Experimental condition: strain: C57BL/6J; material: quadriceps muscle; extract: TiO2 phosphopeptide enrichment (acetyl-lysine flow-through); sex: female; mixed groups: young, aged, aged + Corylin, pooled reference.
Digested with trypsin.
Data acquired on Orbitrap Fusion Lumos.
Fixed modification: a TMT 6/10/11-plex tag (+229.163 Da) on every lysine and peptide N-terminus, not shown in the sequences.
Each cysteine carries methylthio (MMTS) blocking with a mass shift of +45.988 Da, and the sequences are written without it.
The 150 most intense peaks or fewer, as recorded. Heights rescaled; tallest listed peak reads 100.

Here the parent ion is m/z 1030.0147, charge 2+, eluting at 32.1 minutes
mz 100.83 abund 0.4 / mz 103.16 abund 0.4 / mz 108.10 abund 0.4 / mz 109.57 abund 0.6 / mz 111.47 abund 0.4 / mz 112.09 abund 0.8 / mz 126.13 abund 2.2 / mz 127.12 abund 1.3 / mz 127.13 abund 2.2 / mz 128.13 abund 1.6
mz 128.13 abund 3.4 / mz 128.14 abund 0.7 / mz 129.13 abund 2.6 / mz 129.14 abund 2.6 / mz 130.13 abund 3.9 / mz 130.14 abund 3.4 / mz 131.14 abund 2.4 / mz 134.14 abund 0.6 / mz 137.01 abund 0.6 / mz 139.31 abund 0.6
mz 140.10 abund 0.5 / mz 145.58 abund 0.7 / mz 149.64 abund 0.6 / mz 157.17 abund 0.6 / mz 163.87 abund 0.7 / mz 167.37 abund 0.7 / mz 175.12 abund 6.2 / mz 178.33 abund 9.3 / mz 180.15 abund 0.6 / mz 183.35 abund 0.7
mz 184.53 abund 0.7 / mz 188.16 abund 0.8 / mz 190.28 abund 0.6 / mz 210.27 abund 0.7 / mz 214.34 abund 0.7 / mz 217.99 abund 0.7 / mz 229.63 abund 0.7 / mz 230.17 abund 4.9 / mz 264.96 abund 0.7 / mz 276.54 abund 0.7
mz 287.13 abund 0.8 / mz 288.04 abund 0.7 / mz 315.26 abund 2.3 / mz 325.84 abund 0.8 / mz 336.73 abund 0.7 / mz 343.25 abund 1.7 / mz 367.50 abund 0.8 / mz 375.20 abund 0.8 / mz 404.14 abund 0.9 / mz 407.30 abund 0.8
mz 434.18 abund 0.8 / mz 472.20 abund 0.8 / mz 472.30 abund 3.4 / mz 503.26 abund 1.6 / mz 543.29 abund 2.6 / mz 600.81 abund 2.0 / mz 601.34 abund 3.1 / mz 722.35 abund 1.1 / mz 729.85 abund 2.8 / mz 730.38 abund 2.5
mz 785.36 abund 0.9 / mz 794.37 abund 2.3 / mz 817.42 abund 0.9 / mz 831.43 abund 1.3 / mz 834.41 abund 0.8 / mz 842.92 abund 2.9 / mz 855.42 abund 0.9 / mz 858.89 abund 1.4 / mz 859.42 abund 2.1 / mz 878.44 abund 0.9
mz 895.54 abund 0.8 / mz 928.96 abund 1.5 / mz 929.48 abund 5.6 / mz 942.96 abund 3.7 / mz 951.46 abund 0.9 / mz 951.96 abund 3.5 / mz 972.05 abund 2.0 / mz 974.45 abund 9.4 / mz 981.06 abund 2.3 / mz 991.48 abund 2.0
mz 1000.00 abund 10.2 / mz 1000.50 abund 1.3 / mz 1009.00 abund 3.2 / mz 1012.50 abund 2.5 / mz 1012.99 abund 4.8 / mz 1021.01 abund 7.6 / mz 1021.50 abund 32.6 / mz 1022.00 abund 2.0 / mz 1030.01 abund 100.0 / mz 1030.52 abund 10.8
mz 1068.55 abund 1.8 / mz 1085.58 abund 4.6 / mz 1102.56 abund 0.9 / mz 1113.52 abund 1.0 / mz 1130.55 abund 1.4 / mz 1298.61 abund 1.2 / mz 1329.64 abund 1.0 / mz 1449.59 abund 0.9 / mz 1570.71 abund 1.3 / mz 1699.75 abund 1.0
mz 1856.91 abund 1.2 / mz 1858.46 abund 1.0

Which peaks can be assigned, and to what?
mz,ion
175.12,y1 +R
375.20,y3 +AE
503.26,y4 +Q
929.48,y8
1085.58,y9 +R
543.29,y9 2+
600.81,y10 2+ +D
1329.64,y11 +E
729.85,y12 2+ +E
794.37,y13 2+ +E
858.89,y14 2+ +E
343.25,b1 +L
472.30,b2 +E
601.34,b3 +E
730.38,b4 +E
859.42,b5 +E
974.45,b6 +D
1130.55,b7 +R
722.35,b10 2+ +GQQ
842.92,b12 2+ +LQ
878.44,b13 2+ +A
942.96,b14 2+ +E
287.13,y2-NH3
855.42,y7-NH3
1068.55,y9-NH3
1570.71,y13-NH3
785.36,y13-H2O 2+
1699.75,y14-NH3
1113.52,b7-NH3
1298.61,b9-NH3
834.41,b12-NH3 2+
315.26,a1
831.43,a5
1021.01,precursor-H2O 2+
1021.50,precursor-NH3 2+
1030.01,precursor 2+
112.09,imm. R-NH3
230.17,cleaved tag
126.13,tag reporter
127.12,tag reporter
127.13,tag reporter
128.13,tag reporter
128.13,tag reporter
128.14,tag reporter
129.13,tag reporter
129.14,tag reporter
130.13,tag reporter
130.14,tag reporter
131.14,tag reporter
1022.00,precursor-NH3 2+ iso1
1030.52,precursor 2+ iso1

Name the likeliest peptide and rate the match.
LEEEEDRGQQLQAER
Probability correct: 99%

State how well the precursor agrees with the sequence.
Since the calculated m/z is 1030.0163, the error works out to -1.6 ppm.

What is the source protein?
Myosin-11 (Myh11, Q69ZX3), residues 943 to 957.

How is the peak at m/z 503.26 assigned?
m/z 503.26 is due to y4, that is, the last 4 residues (QAER), charge 1+.

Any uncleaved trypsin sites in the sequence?
Yes; the enzyme missed 1, after R7.